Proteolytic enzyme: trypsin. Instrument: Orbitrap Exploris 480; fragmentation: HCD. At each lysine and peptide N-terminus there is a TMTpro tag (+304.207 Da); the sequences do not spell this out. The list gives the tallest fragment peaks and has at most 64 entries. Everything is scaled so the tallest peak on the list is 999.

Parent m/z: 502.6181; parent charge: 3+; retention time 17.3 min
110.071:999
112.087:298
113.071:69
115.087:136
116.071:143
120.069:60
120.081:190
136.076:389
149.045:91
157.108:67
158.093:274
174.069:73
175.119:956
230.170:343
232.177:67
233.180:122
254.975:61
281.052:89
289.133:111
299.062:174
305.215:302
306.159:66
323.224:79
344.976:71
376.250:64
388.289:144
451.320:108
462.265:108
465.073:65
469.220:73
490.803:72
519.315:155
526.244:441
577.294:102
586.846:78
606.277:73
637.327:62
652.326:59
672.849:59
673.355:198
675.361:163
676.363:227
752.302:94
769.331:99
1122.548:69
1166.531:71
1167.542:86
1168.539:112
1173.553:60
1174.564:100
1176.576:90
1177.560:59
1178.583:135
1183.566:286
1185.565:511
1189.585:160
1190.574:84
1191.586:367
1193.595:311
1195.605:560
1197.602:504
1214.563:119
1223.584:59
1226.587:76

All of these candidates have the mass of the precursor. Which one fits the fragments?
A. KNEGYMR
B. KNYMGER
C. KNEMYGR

Pick A, KNEGYMR. Matched b and y fragment ions: 7 for A, 2 for B and 4 for C.

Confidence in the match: 0.99
Fragment assignments:
Imm-R-NH3	112.087
Imm-Y	136.076
y1-H2O	157.108
y1-NH3	158.093
y1	175.119
y2-NH3	289.133
cleaved tag	305.215
y2	306.159
y3	469.220
b3(2+)	490.803
b4(2+)	519.315
y4	526.244
y6-NH3	752.302
y6	769.331